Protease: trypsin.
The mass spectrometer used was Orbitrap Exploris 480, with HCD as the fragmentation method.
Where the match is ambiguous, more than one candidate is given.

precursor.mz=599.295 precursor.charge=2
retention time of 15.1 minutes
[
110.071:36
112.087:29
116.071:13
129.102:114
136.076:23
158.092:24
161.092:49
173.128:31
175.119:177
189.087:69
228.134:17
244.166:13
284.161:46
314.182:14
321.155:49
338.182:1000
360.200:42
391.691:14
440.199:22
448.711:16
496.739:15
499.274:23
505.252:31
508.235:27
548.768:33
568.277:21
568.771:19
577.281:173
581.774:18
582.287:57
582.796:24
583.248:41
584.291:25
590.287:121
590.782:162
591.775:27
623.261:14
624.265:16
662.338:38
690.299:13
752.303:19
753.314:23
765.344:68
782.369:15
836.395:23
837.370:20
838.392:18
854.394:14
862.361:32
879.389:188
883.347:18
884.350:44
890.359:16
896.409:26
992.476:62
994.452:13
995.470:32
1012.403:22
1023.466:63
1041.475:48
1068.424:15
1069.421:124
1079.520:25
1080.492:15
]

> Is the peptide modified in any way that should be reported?
None to report.

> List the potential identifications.
TSINCYRGQR (confident)

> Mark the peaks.
- 175.119: y(1)
- 360.200: y(3)
- 782.369: y(6)
- 391.691: y(6)++
- 896.409: y(7)
- 448.711: y(7)++
- 505.252: y(8)++
- 548.768: y(9)++
- 189.087: b(2)
- 838.392: b(7)
- 1023.466: b(9)
- 158.092: y(1)-NH3
- 499.274: y(4)-NH3
- 662.338: y(5)-NH3
- 765.344: y(6)-NH3
- 879.389: y(7)-NH3
- 440.199: y(7)-NH3++
- 992.476: y(8)-NH3
- 496.739: y(8)-NH3++
- 284.161: b(3)-H2O
- 161.092: a(2)
- 995.470: a(9)
- 590.287: p-H2O++
- 590.782: p-NH3++
- 112.087: imm. R-NH3
- 136.076: imm. Y

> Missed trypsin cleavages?
The number of missed sites is 1: after R7.

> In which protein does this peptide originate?
Small ribosomal subunit protein uS13 (rpsM, B2UNG5), residues 83 to 92.